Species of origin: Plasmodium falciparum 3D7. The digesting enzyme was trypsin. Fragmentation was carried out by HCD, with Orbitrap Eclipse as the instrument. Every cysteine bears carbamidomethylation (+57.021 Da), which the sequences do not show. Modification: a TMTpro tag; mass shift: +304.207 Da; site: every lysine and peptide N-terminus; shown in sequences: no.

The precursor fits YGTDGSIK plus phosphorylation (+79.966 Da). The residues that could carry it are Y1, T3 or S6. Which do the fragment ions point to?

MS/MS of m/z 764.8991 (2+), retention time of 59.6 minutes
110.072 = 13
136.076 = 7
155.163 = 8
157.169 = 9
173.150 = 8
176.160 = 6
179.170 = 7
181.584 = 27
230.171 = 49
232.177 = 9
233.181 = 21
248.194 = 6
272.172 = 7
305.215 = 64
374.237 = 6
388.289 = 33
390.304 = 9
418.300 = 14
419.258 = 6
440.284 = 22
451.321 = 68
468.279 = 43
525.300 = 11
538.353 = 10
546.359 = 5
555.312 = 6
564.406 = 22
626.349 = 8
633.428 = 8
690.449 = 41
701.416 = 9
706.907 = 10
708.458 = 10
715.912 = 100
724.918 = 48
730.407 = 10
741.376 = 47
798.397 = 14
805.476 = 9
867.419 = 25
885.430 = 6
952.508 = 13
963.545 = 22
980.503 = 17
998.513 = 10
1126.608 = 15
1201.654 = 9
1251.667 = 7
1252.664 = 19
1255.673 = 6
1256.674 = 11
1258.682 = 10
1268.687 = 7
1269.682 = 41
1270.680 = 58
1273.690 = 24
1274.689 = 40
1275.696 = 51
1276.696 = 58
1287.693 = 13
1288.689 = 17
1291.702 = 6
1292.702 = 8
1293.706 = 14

S6 bears the modification, and the peptide is YGTDGS[Phospho]IK. For b3 at 626.349, b4 at 741.376 and b5 at 798.397, S6 gives a match and placement on T3 gives none. b1 at 468.279, b4 at 741.376 and b5 at 798.397: consistent with S6, not with Y1.

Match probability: 0.99
What each peak is:
| m/z | ion |
|---|---|
| 451.32 | y1 |
| 564.41 | y2 |
| 468.28 | b1 |
| 525.30 | b2 |
| 626.35 | b3 |
| 741.38 | b4 |
| 798.40 | b5 |
| 633.43 | y3-H3PO4 |
| 690.45 | y4-H3PO4 |
| 805.48 | y5-H3PO4 |
| 963.55 | y7-H3PO4 |
| 867.42 | b6-H3PO4 |
| 980.50 | b7-H3PO4 |
| 440.28 | a1 |
| 715.91 | parent-H3PO4++ |
| 136.08 | Imm-Y |
| 305.22 | intact tag |